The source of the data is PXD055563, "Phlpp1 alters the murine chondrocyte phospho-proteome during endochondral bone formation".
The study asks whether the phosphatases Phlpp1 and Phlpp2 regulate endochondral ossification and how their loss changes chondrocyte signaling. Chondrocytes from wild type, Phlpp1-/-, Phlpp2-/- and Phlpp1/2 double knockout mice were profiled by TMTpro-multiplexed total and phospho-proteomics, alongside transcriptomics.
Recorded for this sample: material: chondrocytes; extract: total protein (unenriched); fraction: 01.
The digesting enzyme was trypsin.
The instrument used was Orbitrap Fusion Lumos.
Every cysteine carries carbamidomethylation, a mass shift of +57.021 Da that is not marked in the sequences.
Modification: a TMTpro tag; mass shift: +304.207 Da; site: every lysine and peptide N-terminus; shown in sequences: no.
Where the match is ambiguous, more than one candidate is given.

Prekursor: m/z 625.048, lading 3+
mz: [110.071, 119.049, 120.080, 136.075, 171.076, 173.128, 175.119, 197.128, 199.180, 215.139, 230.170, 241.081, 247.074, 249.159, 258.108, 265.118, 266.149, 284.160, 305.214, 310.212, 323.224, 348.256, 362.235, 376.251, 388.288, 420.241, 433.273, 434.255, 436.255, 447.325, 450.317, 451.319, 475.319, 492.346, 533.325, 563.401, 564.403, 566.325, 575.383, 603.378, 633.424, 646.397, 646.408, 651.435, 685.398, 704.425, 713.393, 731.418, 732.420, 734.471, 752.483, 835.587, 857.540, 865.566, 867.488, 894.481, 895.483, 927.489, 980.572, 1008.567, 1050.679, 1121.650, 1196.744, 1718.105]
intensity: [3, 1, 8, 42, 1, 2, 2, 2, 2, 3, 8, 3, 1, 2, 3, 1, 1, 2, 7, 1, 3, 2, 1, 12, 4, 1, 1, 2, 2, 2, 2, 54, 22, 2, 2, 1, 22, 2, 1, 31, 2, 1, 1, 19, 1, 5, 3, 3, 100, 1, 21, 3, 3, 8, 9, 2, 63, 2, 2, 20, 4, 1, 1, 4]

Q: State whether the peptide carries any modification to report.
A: No modifications to list.

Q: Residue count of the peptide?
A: 11 residues long.

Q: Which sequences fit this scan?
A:
- AVQEYIITSIK [very strong, 99%]

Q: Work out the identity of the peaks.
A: 451.319 y1, 564.403 y2, 651.435 y3, 752.483 y4, 865.566 y5, 376.251 b1, 475.319 b2, 603.378 b3, 732.420 b4, 895.483 b5, 1008.567 b6, 1121.650 b7, 633.424 y3-18, 734.471 y4-18, 348.256 a1, 447.325 a2, 575.383 a3, 704.425 a4, 867.488 a5, 980.572 a6, 197.128 internal-IT-18, 215.139 internal-IT, 258.108 internal-QE, 136.075 Y immonium, 305.214 whole tag